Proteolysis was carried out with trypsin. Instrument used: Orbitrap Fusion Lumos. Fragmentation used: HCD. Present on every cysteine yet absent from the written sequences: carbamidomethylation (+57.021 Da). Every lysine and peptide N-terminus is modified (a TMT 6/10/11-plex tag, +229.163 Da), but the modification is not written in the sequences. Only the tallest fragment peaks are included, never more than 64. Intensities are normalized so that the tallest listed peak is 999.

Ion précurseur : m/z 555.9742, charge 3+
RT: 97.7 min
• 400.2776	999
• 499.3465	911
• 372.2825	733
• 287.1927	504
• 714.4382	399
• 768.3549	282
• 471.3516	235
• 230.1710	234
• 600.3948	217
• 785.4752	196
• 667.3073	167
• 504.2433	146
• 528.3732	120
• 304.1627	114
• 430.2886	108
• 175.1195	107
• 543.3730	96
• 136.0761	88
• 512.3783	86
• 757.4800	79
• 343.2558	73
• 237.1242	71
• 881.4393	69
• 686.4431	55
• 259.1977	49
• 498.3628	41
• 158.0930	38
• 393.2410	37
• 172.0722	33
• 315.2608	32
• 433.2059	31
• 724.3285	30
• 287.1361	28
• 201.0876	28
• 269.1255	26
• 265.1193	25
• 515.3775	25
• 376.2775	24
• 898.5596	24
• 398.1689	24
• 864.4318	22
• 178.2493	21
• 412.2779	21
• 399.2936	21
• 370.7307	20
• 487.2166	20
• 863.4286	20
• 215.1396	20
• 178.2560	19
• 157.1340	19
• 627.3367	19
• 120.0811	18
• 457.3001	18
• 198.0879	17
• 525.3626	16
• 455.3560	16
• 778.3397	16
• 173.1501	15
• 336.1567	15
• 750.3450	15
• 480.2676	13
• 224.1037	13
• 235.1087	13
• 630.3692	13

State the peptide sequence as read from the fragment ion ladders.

Precursor at m/z 555.9742 and 3+, hence neutral mass 1664.901 Da.

y series, read from the C-terminus, beginning at water plus a proton (19.018):
y1 175.1195: +156.1017 = R
y2 304.1627: +129.0432 = E
y3 433.2059: +129.0432 = E
y4 504.2433: +71.0374 = A
y5 667.3073: +163.0640 = Y
y6 768.3549: +101.0476 = T
y7 881.4393: +113.0844 = L/I
From the last y ion to the intact peptide (MH+): 784.47 = a gap (residues unknown)

The b ions, taken from the N-terminus, build up from a proton (1.007):
b1 343.2558: +342.2485 = L/I with the terminal +229.16
b2 430.2886: +87.0328 = S
b3 543.3730: +113.0844 = L/I
b4 600.3948: +57.0218 = G
b5 714.4382: +114.0434 = N
b6 785.4752: +71.0370 = A
b7 898.5596: +113.0844 = L/I

Assigned peptide ISLGNALTYAEER, theoretical mass 1664.894 Da. The ladders do not distinguish L from I.

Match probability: 99%
Explained peaks:
* 136.0761 = Y immonium
* 158.0930 = y1-NH3
* 175.1195 = y1
* 230.1710 = whole tag
* 287.1361 = y2-NH3
* 304.1627 = y2
* 315.2608 = a1
* 336.1567 = TYA internal
* 343.2558 = b1
* 412.2779 = b2-H2O
* 430.2886 = b2
* 433.2059 = y3
* 487.2166 = y4-NH3
* 504.2433 = y4
* 515.3775 = a3
* 525.3626 = b3-H2O
* 543.3730 = b3
* 600.3948 = b4
* 667.3073 = y5
* 686.4431 = a5
* 714.4382 = b5
* 750.3450 = y6-H2O
* 757.4800 = a6
* 768.3549 = y6
* 785.4752 = b6
* 863.4286 = y7-H2O
* 864.4318 = y7-H2O iso1
* 881.4393 = y7
* 898.5596 = b7